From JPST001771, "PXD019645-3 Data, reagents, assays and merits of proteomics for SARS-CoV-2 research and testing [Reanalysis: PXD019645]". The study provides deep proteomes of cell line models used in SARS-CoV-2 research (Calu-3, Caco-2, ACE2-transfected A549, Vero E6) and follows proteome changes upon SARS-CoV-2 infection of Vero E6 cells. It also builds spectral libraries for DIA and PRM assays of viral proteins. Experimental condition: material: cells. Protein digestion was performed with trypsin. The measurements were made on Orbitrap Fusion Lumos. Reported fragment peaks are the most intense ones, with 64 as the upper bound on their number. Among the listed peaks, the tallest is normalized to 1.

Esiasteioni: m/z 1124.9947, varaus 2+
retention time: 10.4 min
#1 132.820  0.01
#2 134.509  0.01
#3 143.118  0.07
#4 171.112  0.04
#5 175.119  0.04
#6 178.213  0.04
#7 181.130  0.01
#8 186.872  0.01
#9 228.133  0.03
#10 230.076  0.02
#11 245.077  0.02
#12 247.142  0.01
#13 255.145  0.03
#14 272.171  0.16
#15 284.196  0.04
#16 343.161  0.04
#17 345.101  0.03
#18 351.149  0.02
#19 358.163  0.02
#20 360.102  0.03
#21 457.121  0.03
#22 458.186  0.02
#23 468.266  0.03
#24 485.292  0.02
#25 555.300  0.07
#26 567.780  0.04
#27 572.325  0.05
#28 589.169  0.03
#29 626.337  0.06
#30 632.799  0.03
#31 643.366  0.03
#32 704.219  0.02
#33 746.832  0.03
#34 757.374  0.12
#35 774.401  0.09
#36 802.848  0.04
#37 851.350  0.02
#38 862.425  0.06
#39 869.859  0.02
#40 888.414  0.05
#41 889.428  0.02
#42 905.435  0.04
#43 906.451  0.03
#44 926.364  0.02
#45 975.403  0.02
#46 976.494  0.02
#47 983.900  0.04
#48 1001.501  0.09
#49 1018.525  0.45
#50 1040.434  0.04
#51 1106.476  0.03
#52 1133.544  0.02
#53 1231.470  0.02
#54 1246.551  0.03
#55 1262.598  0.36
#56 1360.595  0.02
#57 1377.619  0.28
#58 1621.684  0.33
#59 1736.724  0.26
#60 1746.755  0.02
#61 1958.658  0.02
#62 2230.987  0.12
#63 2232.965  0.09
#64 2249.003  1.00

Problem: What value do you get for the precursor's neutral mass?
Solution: M = (m/z − 1.00728) × 2 = 2247.975 Da.

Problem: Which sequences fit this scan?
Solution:
1) GIINDDEDDEDLMMASGRPR - confident, 99%

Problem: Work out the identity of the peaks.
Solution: 143.118 a2, 171.112 b2, 175.119 y1, 228.133 int. IN, 230.076 int. ND, 245.077 int. DE, 255.145 y2-NH3, 272.171 y2, 284.196 b3, 343.161 int. IND, 345.101 int. NDD, 360.102 int. DDE, 458.186 int. INDD, 468.266 y4-NH3, 485.292 y4, 555.300 y5-NH3, 572.325 y5, 626.337 y6-NH3, 643.366 y6, 746.832 y13(2+), 757.374 y7-NH3, 774.401 y7, 888.414 y8-NH3, 905.435 y8, 926.364 y16(2+), 1001.501 y9-NH3, 1018.525 y9, 1133.544 y10, 1231.470 b11, 1262.598 y11, 1360.595 y12-NH3, 1377.619 y12, 1621.684 y14, 1736.724 y15

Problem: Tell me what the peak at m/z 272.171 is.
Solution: m/z 272.171 = y2; the last 2 residues (PR), charge 1+.